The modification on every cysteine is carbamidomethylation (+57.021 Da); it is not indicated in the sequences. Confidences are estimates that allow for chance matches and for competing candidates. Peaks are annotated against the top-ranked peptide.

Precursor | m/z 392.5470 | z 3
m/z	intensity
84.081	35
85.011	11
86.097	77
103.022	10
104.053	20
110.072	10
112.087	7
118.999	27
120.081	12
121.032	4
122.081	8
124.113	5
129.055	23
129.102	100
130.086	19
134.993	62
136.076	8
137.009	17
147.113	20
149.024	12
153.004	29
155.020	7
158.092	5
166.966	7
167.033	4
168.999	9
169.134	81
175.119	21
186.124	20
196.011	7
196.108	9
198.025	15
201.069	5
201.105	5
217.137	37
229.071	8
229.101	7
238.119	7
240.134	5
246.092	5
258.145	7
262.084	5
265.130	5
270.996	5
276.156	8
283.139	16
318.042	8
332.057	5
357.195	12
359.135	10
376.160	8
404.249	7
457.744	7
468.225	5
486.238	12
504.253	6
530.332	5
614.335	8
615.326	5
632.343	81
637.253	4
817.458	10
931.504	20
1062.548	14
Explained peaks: K-NH3 immonium (84.081) | L/I immonium (86.097) | M immonium (104.053) | y1-H2O+ (129.102) | y1-NH3+ (130.086) | y1+ (147.113) | a2+ (217.137) | y2-H2O+ (258.145) | y2+ (276.156) | int. KPM (357.195) | y3+ (404.249) | y8-NH3++ (457.744) | int. PMKE (486.238) | y5-H2O+ (614.335) | y5-NH3+ (615.326) | y5+ (632.343) | y7+ (817.458) | y8+ (931.504) | y9+ (1062.548)
Ranked matches:
- LMNGKPMKEK, firm, 99%
Mods: none | Chemical formula: C50H90N14O14S2 | Mass error: -0.9 ppm | Protein match: Plasma membrane ATPase 1 (PMA1, P05030) | Species: Saccharomyces cerevisiae | Precursor neutral mass: 1174.619 Da | Order taken from the database: G4-K5, P6-M7

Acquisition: The study's record names Chlamydomonas reinhardtii and Saccharomyces cerevisiae. The study asks how the ER membrane protein Ema19 affects the fate of mitochondrial precursor proteins that fail to be imported in yeast. Digest: trypsin. Spectra were acquired on Q Exactive HF. Fragments with a clear isotope pattern were recalculated as singly charged ions.